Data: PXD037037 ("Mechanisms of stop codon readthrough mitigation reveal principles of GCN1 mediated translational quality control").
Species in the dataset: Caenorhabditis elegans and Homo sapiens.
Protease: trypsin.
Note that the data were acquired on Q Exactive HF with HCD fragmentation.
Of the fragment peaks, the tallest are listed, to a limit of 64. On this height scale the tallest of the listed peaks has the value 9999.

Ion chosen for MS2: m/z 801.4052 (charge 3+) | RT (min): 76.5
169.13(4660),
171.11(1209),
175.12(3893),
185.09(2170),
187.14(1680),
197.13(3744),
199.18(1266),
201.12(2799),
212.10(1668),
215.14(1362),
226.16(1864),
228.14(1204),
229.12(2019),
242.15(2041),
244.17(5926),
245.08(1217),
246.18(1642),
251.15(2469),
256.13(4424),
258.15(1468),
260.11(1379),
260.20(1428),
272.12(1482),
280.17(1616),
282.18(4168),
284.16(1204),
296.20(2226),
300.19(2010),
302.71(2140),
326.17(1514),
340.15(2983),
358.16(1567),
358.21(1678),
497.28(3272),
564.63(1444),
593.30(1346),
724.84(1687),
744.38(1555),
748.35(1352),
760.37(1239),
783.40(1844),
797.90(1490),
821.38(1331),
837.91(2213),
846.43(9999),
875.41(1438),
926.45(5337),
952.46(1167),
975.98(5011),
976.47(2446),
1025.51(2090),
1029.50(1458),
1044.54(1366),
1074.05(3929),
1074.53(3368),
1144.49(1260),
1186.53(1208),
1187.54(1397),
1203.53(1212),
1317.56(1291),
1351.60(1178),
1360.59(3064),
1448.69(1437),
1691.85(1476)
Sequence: PGTPVVC(+57.02)PPYTHRPDEQLNPK, 90%
Mods: carbamidomethylation on C7
Formula: C106H164N30O32S
Calculated mass: 2401.1849 Da
Share of listed intensity explained: 34%
Cleavages seen: 9 of 20
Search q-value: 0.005
Protein's organism: Caenorhabditis elegans
Order taken from the database: P1-T3, P9-D15, E16-L18, P20-K21
Fragment assignments:
226.16 → y_2-18
228.14 → a_3
244.17 → y_2
256.13 → b_3
296.20 → int PVV
358.21 → y_3
797.90 → y_13(2+)
837.91 → b_15(2+)
846.43 → y_14(2+)
926.45 → y_15(2+)
975.98 → y_16(2+)
1025.51 → y_17(2+)
1074.05 → y_18(2+)
1691.85 → y_14